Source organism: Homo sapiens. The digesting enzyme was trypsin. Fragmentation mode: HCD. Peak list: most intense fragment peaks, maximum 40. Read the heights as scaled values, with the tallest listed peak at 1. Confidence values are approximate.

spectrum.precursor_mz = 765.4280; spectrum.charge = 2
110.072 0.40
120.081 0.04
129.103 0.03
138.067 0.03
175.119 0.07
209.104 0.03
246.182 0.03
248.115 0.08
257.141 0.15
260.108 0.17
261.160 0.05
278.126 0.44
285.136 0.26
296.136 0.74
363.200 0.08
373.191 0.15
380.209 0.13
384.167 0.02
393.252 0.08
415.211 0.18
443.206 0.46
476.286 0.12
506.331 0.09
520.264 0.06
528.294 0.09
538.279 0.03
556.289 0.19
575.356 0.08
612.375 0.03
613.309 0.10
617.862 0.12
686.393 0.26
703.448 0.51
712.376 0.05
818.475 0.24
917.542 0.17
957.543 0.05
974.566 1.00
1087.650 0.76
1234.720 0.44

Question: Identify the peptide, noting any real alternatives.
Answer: SAHFLGVDKVITSR
Probability: 99%

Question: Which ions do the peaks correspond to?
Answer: y9 at 974.566 | y10 at 1087.650 | b3 at 296.136 | y6 at 703.448 | b4 at 443.206 | b3-H2O at 278.126 | y11 at 1234.720 | Imm-H at 110.072 | int. HF at 285.136 | y12²⁺ at 686.393 | y7 at 818.475 | b5 at 556.289 | a4 at 415.211 | y8 at 917.542 | int. HF-CO at 257.141 | y4 at 476.286 | y11²⁺ at 617.862 | b6 at 613.309 | a5 at 528.294 | y5 at 575.356 | y3 at 363.200 | y1 at 175.119 | int. FL at 261.160 | y9-NH3 at 957.543 | b7 at 712.376 | Imm-F at 120.081 | b5-H2O at 538.279 | int. AH at 209.104

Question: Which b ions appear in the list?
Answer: b3, b4, b5, b6 and b7.

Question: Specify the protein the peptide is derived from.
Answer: rRNA methyltransferase 1, mitochondrial (MRM1, Q6IN84), residues 165 to 178.

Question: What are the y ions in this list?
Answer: y1, y3, y4, y5, y6, y7, y8, y9, y10, y11 and y12.

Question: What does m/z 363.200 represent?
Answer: At m/z 363.200: y3, corresponding to the last 3 residues (TSR), charge 1+.